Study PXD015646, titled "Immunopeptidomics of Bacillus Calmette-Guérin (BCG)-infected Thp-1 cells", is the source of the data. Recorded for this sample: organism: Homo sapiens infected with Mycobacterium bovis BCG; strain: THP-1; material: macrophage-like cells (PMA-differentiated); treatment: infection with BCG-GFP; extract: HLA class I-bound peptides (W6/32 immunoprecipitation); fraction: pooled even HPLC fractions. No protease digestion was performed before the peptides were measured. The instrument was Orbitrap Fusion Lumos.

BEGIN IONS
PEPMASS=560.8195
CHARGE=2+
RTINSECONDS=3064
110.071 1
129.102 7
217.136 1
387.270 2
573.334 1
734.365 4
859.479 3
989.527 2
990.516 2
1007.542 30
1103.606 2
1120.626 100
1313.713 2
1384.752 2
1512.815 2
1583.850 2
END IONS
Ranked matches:
1. IMFRGEVRL (confidence 99%)
Chemical formula: C50H85N15O12S
Precursor error: +1.9 ppm
Explained intensity: 89%
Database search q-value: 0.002
Precursor neutral mass: 1119.624 Da
Residues the ladder does not order: M2-R4, G5-E6, V7-R8
Ion assignments: a2 217.136, y3 387.270, y5 573.334, b6 734.365, y7-NH3 859.479, b8 989.527, y8-NH3 990.516, y8 1007.542, p 1120.626